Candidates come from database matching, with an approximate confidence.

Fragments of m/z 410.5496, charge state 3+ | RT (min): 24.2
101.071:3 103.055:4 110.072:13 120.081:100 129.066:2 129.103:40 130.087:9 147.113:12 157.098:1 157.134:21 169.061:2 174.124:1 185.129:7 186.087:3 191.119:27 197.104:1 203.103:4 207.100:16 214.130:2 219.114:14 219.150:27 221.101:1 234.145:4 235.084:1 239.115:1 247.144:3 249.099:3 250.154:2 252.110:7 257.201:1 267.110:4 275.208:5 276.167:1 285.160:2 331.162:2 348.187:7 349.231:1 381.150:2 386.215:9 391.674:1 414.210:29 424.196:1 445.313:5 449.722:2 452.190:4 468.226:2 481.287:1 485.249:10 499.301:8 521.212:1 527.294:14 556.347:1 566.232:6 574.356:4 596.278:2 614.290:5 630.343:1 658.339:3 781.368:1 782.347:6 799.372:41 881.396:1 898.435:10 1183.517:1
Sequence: IAFVGQEHNSK (almost certain)
Theoretical neutral mass: 1228.6200 Da | Mass error: +5.6 ppm | Explained intensity: 75% | Bonds covered: 8 of 10 | Observed mass: 1228.627 Da | Order not fixed by the main ion series: I1-A2, G5-Q6
Fragment assignments:
m/z 101.07: imm(Q)
m/z 110.07: imm(H)
m/z 120.08: imm(F)
m/z 129.10: y1-H2O
m/z 130.09: y1-NH3
m/z 147.11: y1
m/z 157.10: int. VG
m/z 157.13: a2
m/z 185.13: b2
m/z 186.09: int. GQ
m/z 191.12: int. AF-CO
m/z 219.11: int. AF
m/z 219.15: int. FV-CO
m/z 234.15: y2
m/z 239.12: int. EH-CO
m/z 247.14: int. FV
m/z 249.10: int. EH-H2O
m/z 252.11: int. HN
m/z 267.11: int. EH
m/z 331.16: y3-NH3
m/z 348.19: y3
m/z 381.15: int. EHN
m/z 391.67: y7-NH3 2+
m/z 449.72: y8 2+
m/z 452.19: int. GQEH
m/z 468.23: y4-NH3
m/z 485.25: y4
m/z 596.28: y5-H2O
m/z 614.29: y5
m/z 781.37: y7-H2O
m/z 782.35: y7-NH3
m/z 799.37: y7
m/z 898.44: y8
Likely co-fragmented peptide: GRAEIMEGLKK (3+), giving b2 214.13, y2 275.21, b4 414.21, y4 445.31, b5 527.29, y5 574.36, b6 658.34

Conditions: Experimental condition: material: cell pellet. Enzymatic digestion was performed using trypsin. The instrument used was Q Exactive.